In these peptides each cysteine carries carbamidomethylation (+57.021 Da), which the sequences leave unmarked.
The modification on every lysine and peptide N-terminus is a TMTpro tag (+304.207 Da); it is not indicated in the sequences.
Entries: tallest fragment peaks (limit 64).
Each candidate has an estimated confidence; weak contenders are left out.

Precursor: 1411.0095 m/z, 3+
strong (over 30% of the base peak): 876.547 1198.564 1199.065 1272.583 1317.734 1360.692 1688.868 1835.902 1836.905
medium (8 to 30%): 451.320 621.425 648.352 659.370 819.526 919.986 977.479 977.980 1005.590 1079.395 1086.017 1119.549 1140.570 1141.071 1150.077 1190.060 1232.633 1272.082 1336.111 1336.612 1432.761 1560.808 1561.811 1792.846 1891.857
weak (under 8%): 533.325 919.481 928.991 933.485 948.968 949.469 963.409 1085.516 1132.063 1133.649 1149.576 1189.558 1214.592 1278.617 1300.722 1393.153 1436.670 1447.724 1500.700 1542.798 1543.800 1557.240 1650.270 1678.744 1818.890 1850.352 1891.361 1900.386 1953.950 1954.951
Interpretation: EVDPSTGELQSLQM(ox)PESEGPSS(ph)LDPSQEGPTGLK, probability 0.50; else EVDPSTGELQSLQM(ox)PESEGPS(ph)SLDPSQEGPTGLK, probability 0.45
The fragments leave the site open.
Source protein: Sequestosome-1 (Sqstm1, Q64337)
Organism: Mus musculus
Neutral mass: 4230.007 Da
Ion assignments under the best match:
451.32,y1
533.33,b2
621.43,y3
648.35,b3
659.37,y10++
819.53,y5
876.55,y6
933.49,b6
948.97,y15++
949.47,y15++ isotope
977.48,y16++
977.98,y16++ isotope
1005.59,y7
1085.52,y18++
1086.02,y18++ isotope
1119.55,b8
1133.65,y8
1149.58,y20-H3PO4++
1150.08,y20-H3PO4++ isotope
1189.56,y20-H2O++
1190.06,y20-NH3++
1198.56,y20++
1199.07,y20++ isotope
1232.63,b9
1272.08,y21++
1272.58,y21++ isotope
1317.73,y10
1336.11,y22++
1336.61,y22++ isotope
1360.69,b10
1432.76,y11
1447.72,b11
1542.80,b12-H2O
1543.80,b12-H2O isotope
1560.81,b12
1561.81,b12 isotope
1688.87,b13
1818.89,b14-NH3
1835.90,b14
1836.91,b14 isotope
1953.95,y16
1954.95,y16 isotope

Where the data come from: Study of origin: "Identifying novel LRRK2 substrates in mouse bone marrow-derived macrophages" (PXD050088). The sample was sourced from Mus musculus. The proteins were cleaved with trypsin. Acquisition: CID on Orbitrap Eclipse.